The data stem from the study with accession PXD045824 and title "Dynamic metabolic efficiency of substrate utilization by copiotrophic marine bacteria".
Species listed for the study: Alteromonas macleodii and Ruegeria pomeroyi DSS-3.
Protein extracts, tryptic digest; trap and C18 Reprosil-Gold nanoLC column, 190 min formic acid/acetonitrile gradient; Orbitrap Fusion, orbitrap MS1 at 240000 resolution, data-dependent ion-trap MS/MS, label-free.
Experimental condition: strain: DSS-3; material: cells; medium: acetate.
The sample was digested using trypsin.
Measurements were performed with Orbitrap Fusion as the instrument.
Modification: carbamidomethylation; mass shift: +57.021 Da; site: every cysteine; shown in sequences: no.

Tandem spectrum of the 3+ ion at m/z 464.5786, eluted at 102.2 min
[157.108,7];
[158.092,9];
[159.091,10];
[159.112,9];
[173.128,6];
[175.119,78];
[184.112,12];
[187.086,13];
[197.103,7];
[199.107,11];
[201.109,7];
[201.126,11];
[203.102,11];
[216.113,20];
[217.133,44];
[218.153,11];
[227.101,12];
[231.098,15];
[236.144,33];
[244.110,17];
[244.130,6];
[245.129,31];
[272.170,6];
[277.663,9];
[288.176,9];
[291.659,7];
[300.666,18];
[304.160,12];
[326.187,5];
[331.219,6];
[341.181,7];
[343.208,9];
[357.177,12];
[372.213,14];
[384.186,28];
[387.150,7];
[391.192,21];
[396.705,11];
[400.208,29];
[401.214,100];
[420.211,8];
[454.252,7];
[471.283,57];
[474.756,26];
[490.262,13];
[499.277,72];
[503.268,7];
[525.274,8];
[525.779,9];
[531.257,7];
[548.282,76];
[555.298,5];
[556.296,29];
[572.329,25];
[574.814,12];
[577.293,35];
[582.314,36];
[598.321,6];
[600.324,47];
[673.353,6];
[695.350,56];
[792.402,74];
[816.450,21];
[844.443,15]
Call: RGWVTPFFPER (prob. 99%)
Modified residues: none
Theoretical neutral mass: 1390.7146 Da
Precursor error: -0.5 ppm
Matched intensity: 68%
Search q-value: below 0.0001
Precursor neutral mass: 1390.714 Da
Order taken from the database: R1-W3
Fragment annotation: y1 175.119 | y2 304.160 | y3 401.214 | y3^2 201.109 | y4 548.282 | y5 695.350 | y6 792.402 | y6^2 396.705 | b3 400.208 | b4 499.277 | b5 600.324 | b5^2 300.666 | b7 844.443 | y1-H2O 157.108 | y1-NH3 158.092 | y3-NH3 384.186 | y4-NH3 531.257 | b2-NH3 197.103 | b5-H2O 582.314 | b5-H2O^2 291.659 | a3 372.213 | a4 471.283 | a5 572.329 | a7 816.450 | TP internal 199.107 | PF-CO internal 217.133 | PE internal 227.101 | PF internal 245.129 | W immonium 159.091